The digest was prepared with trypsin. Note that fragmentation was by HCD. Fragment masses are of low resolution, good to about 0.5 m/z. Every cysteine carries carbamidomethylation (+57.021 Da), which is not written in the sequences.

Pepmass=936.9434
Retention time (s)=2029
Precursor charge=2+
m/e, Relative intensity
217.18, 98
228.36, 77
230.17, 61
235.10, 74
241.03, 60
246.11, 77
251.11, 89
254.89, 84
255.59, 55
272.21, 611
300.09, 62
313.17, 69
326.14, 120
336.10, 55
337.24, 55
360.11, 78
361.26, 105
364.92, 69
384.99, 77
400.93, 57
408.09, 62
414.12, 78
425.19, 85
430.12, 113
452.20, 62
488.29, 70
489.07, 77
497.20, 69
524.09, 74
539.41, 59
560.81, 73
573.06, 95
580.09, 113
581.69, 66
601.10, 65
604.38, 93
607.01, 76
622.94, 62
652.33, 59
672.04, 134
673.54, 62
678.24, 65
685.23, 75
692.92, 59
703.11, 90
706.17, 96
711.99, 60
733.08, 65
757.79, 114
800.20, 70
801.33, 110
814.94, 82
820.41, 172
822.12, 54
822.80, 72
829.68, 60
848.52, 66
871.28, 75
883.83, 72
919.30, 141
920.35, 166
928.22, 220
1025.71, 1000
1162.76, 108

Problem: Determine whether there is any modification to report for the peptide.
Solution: The answer is no.

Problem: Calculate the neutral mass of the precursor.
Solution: Take the m/z, subtract 1.00728, multiply what remains by 2, and you get 1871.872 Da.

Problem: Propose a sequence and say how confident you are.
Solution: {"MLDYGMHPQQAISEPR": "99%"}

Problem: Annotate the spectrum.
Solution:
y2 +PR: 272.21
y4 +SE: 488.29
y6 +AI: 672.04
y7 +Q: 800.20
y9 +PQ: 1025.71
y10 +H: 1162.76
y13^2 +YGM: 757.79
y14^2 +D: 814.94
b3 +MLD: 360.11
b5 +YG: 580.09
b14^2: 801.33
a2: 217.18
a7: 820.41